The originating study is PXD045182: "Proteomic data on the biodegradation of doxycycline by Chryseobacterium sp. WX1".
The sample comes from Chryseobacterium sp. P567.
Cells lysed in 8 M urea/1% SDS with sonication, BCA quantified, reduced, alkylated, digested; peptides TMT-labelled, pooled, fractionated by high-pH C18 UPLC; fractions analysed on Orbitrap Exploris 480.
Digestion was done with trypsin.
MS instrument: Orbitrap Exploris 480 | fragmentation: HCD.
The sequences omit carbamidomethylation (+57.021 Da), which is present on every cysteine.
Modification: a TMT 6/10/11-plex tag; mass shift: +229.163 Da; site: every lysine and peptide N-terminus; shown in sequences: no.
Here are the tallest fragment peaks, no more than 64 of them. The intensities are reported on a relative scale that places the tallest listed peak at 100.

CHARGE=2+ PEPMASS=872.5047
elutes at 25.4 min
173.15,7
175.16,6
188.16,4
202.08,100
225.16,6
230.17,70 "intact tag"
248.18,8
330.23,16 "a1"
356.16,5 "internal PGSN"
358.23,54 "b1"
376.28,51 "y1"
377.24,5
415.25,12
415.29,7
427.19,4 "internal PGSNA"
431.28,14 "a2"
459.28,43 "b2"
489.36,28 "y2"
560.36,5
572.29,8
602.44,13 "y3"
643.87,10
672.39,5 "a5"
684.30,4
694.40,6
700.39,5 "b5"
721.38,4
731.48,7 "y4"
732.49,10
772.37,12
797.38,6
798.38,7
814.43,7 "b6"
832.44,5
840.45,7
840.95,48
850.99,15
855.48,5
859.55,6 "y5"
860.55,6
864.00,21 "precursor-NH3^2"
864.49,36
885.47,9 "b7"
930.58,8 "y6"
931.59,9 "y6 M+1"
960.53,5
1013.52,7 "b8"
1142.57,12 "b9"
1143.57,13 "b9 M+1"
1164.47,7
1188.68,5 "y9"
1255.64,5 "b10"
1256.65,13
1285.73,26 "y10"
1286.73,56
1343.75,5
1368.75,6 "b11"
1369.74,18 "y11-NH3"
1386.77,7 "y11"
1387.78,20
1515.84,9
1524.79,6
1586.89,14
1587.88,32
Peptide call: QTPGSNAQEIIK
Probability correct: 99%
Modified residues: only the fixed ones; Precursor mass error: +0.9 ppm; Explained intensity: 48%; Residues the ladder does not order: G4-S5